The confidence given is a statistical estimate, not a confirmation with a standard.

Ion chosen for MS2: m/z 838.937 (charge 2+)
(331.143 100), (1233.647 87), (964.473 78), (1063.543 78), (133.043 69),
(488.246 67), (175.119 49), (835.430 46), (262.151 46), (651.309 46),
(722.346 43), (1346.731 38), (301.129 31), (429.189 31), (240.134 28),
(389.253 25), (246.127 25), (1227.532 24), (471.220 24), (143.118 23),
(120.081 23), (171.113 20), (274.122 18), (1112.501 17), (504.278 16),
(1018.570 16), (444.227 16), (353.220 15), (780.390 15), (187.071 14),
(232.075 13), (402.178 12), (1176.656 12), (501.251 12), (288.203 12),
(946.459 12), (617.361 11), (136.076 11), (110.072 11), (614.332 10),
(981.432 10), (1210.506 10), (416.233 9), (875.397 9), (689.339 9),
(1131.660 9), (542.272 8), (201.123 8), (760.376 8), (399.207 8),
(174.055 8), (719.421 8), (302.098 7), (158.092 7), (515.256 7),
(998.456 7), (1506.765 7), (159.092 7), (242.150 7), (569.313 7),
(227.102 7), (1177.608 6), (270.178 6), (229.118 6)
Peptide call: AVC(+57.02)LGLVELAYPESR
ID confidence: 99%
Other contenders: none found
Matched intensity: 67%
Bonds covered: 12 of 14
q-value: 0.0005
Matched peaks:
133.043,C(cam) immonium
136.076,Y immonium
143.118,a(2)
158.092,y(1)-17
171.113,b(2)
175.119,y(1)
201.123,internal VE-28
227.102,internal PE
229.118,internal VE
246.127,internal C(+57.02)L-28
262.151,y(2)
274.122,internal C(+57.02)L
331.143,b(3)
416.233,a(4)
444.227,b(4)
471.220,y(4)-17
488.246,y(4)
501.251,b(5)
614.332,b(6)
651.309,y(5)
722.346,y(6)
835.430,y(7)
946.459,y(8)-18
964.473,y(8)
1063.543,y(9)
1233.647,y(11)
1346.731,y(12)
1506.765,y(13)

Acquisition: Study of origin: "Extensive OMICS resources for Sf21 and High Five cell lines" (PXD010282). The study covers Spodoptera frugiperda and Trichoplusia ni. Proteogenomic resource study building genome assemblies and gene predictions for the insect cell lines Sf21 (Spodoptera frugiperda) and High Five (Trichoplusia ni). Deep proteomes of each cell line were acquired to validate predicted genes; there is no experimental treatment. Sample details: strain: Sf21; material: cells; extract: tryptic peptides, high pH reversed-phase prefractionated; method: MaxQuant Andromeda peak list, HCD FTMS. Enzymatic digestion was performed using trypsin. Multiply charged fragments may be listed at their singly charged m/z, since the data were charge-deconvoluted.